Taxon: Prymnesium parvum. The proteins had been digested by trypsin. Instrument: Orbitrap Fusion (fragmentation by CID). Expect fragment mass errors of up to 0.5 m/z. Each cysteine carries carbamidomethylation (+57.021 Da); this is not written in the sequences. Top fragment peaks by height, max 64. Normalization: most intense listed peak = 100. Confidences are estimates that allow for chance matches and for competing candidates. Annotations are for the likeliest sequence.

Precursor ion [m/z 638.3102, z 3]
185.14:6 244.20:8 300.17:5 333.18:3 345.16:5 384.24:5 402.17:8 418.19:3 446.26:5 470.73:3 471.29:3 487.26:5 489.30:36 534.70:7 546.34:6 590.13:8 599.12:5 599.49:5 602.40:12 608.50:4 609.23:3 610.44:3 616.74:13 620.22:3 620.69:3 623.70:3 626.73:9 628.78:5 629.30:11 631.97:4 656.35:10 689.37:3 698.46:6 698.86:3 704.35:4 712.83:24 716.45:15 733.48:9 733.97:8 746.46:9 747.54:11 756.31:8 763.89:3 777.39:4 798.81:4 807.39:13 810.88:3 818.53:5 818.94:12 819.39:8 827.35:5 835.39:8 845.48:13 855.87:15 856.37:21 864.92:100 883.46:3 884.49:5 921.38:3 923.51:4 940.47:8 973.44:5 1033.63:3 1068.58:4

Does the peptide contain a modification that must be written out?
Negative.

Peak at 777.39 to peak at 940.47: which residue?
The step is 163.08; tyrosine (Y) has residue mass 163.06 and matches it.

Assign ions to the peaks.
y2 = 244.20, y3 = 345.16, y4 = 402.17, y5 = 489.30, y6 = 602.40, y7 = 716.45, y8 = 845.48, y9 = 973.44, y9²⁺ = 487.26, y13²⁺ = 763.89, y14²⁺ = 807.39, y15²⁺ = 864.92, y16²⁺ = 921.38, b2 = 185.14, b3 = 300.17, b7 = 777.39, b8 = 940.47, b8²⁺ = 470.73, b9 = 1068.58, b10²⁺ = 599.49, b11²⁺ = 656.35, b12²⁺ = 712.83, b15²⁺ = 835.39, y4-H2O = 384.24, y7-H2O = 698.46, y15-H2O²⁺ = 855.87, b13-H2O²⁺ = 747.54

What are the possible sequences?
1) ALDSDKFYQENLSGTPK [near certain, 99%]

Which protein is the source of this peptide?
acetyl-CoA C-acyltransferase (AB1Y20_008943, A0AB34K0Q0), residues 345 to 361.

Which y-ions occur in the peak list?
y2, y3, y4, y5, y6, y7, y8, y9, y13, y14, y15 and y16.

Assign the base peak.
You are looking at y15²⁺ at m/z 864.92, which corresponds to the last 15 residues (DSDKFYQENLSGTPK), charge 2+.

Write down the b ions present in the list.
b2, b3, b7, b8, b9, b10, b11, b12 and b15.